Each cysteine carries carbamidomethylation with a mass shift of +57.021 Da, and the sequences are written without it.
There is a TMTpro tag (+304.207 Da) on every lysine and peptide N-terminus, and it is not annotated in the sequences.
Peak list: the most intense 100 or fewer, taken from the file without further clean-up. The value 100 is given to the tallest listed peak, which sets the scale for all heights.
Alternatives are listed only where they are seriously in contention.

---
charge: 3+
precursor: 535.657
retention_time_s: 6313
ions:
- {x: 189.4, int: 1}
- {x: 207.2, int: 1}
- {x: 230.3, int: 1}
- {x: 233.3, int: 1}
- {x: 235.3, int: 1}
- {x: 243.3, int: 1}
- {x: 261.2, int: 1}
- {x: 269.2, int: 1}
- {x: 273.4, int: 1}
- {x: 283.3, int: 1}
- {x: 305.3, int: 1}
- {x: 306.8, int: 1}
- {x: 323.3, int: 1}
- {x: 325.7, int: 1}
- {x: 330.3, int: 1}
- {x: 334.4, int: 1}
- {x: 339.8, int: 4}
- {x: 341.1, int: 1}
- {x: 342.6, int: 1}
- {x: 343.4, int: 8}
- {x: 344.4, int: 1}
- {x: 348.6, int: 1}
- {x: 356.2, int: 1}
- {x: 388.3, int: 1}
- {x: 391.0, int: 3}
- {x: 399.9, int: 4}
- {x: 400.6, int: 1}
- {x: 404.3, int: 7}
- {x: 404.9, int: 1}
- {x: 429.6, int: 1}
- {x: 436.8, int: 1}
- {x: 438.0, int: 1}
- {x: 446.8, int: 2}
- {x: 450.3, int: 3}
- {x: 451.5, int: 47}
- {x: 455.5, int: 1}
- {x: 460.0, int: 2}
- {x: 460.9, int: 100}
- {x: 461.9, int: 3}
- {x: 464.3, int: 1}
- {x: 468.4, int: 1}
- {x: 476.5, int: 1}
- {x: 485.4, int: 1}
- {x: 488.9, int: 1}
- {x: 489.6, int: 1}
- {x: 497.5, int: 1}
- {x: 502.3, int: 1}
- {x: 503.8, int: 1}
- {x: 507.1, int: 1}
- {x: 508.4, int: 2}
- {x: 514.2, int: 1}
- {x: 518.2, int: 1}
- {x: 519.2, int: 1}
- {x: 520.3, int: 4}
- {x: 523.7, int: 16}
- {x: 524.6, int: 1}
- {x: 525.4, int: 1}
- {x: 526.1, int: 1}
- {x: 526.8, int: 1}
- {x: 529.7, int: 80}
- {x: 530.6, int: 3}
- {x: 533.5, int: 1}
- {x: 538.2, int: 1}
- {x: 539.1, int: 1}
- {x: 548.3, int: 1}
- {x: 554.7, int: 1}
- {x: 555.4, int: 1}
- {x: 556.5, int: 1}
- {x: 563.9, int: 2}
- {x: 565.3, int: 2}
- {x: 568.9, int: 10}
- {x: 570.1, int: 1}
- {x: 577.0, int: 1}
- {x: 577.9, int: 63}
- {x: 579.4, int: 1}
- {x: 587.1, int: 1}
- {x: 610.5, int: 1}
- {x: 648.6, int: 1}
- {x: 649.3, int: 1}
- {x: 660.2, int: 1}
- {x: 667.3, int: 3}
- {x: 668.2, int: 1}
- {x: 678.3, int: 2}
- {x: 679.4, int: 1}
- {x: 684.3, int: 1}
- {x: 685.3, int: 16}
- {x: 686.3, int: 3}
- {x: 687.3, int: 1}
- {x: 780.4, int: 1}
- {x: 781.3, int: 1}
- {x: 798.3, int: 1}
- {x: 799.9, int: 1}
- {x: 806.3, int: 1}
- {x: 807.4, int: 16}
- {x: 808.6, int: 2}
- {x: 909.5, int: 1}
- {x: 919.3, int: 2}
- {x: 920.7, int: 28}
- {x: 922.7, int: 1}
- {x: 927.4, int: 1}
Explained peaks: 460.9 [b5^2+]; 529.7 [precursor-H2O^3+]; 451.5 [y1]; 920.7 [b5]; 685.3 [y3]; 807.4 [b4]; 343.4 [y3^2+]; 404.3 [b4^2+]; 339.8 [b3^2+]; 520.3 [y2-H2O]; 399.9 [y4^2+]; 391.0 [y4-H2O^2+]; 686.3 [y3 13C]; 667.3 [y3-H2O]; 668.2 [y3-H2O 13C]
Sequence: M[Oxidation]ILELFSK [99%]
Modifications: oxidation on M1 | Formula: C62[13C]14H127N11[15N]4O19S | Theoretical neutral mass: 1603.9504 Da | Share of listed intensity explained: 69% | Bond coverage: 4 of 7 | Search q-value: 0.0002 | Taxon: Homo sapiens | Precursor neutral mass: 1603.949 Da

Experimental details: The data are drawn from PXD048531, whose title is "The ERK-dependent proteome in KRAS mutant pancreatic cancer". Taxon: Homo sapiens. Urea lysis, reduction/alkylation, LysC/trypsin digestion, TMTpro 16-plex labelling, high-pH RP fractionation (24 proteome fractions; Fe-NTA then TiO2 phosphoenrichment), nanoLC C18 120 min on Orbitrap Fusion Lumos, SPS-MS3 for proteome, HCD MS2 for phosphoproteome. Conditions of this sample: material: cultured cells; health: pancreatic ductal adenocarcinoma (KRAS mutant); extract: total peptides (global proteome); multiplexed conditions: SCH772984 1 uM vs vehicle (DMSO), 1 h and 24 h; fraction: 16. Protease used: trypsin. Fragmentation was carried out by CID, with Orbitrap Fusion Lumos as the instrument. The fragment scans are low resolution (about ±0.5 m/z).